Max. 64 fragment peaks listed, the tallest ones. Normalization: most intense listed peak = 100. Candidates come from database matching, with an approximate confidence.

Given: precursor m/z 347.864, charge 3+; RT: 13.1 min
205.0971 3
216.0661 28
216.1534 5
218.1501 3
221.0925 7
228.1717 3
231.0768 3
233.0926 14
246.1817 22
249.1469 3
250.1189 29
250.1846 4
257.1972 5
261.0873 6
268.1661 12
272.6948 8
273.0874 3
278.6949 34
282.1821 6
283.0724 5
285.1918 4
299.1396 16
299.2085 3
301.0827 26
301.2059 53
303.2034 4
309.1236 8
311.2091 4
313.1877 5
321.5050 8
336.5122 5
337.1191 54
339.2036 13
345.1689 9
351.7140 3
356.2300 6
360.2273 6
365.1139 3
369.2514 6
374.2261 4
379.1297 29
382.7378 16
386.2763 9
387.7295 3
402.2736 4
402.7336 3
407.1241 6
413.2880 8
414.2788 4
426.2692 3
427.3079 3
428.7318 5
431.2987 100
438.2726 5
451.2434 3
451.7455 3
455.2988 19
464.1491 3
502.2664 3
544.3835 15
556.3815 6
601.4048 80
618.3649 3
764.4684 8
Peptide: NYYGIK(cam)VK (confidence 0.70); none of these (confidence 0.30)
Observed mass: 1040.570 Da
Labelled peaks:
216.1534: y3^2
221.0925: int(YG)
228.1717: y2-H2O
246.1817: y2
250.1189: a2
257.1972: int(K(cam)V-CO)
261.0873: b2-NH3
272.6948: y4^2
285.1918: int(K(cam)V)
299.2085: int(IK(cam))
301.2059: y5^2
356.2300: int(GIK(cam))
374.2261: y6-NH3^2
382.7378: y6^2
413.2880: y3-H2O
431.2987: y3
455.2988: int(GIK(cam)V)
544.3835: y4
601.4048: y5
764.4684: y6

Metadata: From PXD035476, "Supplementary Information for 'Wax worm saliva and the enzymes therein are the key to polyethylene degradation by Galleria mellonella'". Sample origin: Galleria mellonella. The study asks whether wax worm (Galleria mellonella larva) saliva and its enzymes oxidize and depolymerize polyethylene. Saliva proteins were profiled by shotgun proteomics, and fractions from size exclusion and ion exchange chromatography were analysed to narrow down candidate oxidases. Recorded for this sample: material: saliva; time: larva; medium: beeswax. Proteolytic enzyme: trypsin. Data were collected on Q Exactive HF.